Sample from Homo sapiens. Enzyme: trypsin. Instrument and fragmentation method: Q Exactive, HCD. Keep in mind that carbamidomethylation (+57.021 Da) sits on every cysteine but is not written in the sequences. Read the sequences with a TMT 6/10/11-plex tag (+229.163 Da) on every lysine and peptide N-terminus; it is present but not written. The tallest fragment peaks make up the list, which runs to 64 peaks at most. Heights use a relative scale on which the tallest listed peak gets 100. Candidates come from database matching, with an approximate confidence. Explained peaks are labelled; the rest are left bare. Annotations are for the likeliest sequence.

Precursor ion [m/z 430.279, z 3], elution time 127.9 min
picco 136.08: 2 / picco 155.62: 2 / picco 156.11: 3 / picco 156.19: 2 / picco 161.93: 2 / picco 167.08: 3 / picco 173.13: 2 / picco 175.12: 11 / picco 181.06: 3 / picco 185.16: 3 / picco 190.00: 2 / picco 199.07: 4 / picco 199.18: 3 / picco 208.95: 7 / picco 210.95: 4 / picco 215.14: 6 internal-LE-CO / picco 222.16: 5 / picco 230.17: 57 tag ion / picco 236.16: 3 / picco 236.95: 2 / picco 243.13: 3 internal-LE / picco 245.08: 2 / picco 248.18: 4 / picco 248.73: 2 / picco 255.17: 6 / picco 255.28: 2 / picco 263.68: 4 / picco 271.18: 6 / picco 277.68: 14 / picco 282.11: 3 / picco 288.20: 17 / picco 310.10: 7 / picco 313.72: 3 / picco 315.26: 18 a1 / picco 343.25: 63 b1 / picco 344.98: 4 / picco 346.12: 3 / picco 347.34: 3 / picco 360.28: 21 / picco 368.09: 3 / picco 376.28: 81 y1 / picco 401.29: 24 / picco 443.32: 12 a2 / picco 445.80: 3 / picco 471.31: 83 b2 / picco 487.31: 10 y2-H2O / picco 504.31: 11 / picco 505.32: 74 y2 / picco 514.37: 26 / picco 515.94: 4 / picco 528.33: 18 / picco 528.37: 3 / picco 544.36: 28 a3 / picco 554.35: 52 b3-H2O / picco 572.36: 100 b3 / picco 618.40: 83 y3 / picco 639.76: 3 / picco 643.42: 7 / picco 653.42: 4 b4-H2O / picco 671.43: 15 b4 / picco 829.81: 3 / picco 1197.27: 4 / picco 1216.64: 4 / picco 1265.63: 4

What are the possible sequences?
1. LQTVLEK 0.98

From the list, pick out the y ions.
y1, y2 and y3.

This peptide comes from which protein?
Alpha-parvin (PARVA, Q9NVD7), residues 157 to 163.

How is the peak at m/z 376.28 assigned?
Assignment for m/z 376.28: y1, i.e. the last residue (K), charge 1+.